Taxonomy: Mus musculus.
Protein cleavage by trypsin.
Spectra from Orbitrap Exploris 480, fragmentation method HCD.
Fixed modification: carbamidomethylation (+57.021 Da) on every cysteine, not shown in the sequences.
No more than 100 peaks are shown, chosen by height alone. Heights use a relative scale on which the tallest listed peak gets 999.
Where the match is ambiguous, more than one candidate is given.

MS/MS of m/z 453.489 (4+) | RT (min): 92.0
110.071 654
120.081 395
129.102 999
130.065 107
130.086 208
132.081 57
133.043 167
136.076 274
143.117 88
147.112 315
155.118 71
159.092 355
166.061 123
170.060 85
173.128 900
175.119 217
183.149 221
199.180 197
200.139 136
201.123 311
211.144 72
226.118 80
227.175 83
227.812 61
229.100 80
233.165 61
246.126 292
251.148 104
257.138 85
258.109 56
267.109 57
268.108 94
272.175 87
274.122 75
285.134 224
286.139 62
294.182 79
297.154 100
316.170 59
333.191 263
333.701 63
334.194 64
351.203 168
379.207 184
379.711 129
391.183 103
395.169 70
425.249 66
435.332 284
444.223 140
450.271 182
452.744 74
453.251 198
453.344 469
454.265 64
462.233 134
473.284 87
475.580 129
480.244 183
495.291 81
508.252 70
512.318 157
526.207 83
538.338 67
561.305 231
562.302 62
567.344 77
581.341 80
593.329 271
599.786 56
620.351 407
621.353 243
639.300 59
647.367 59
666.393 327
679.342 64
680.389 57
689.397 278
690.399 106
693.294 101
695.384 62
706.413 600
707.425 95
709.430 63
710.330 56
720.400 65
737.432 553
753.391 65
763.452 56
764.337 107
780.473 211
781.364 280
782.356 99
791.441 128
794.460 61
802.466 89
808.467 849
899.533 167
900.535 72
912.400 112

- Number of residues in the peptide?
  15 residues in total.

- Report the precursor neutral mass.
  The calculation (m/z − 1.00728) × 4 returns 1809.927 Da.

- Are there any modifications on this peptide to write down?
  No reportable modification.

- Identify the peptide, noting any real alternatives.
  CLIHEGAMPIKVEWK, probability 99%

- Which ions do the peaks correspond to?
  y1 = 147.11 | y2 = 333.19 | y3 = 462.23 | y4 = 561.31 | y5 = 689.40 | y7 = 899.53 | y7^2+ = 450.27 | y12^3+ = 475.58 | b2 = 274.12 | b6 = 710.33 | b7 = 781.36 | b7^2+ = 391.18 | b8 = 912.40 | y1-H2O = 129.10 | y1-NH3 = 130.09 | y2-NH3 = 316.17 | y3-H2O = 444.22 | a1 = 133.04 | a2 = 246.13 | internal-EGA = 258.11 | internal-HEGA = 395.17 | imm H = 110.07 | imm W = 159.09 | y2 M+1 = 334.19 | y5 M+1 = 690.40 | y7 M+1 = 900.54

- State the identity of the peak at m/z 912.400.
  m/z: 912.400 | Ion: b8 | Description: the first 8 residues (CLIHEGAM), charge 1+